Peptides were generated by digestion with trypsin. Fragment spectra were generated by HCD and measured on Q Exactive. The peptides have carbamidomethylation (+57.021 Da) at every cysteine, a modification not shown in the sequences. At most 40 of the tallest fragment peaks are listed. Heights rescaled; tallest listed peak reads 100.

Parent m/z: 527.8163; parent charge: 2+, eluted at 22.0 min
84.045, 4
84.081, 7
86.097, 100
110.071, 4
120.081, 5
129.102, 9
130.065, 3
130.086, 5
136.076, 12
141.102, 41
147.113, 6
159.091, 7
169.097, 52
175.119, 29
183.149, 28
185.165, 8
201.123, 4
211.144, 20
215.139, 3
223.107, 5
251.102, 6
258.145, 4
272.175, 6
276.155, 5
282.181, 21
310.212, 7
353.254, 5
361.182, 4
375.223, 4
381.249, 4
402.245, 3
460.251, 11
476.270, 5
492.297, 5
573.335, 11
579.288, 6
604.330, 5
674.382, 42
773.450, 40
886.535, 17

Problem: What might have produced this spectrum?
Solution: APIVTIVAN[+0.9840]R, probability 98%

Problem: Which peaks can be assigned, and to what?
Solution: y1 175.12 | y3 361.18 | y4 460.25 | y5 573.34 | y6 674.38 | y7 773.45 | y8 886.54 | y9²⁺ 492.30 | b2 169.10 | b3 282.18 | b4 381.25 | a2 141.10 | a4 353.25 | internal PI-CO 183.15 | internal VT 201.12 | internal PI 211.14 | internal TI 215.14 | internal PIV 310.21 | imm L/I 86.10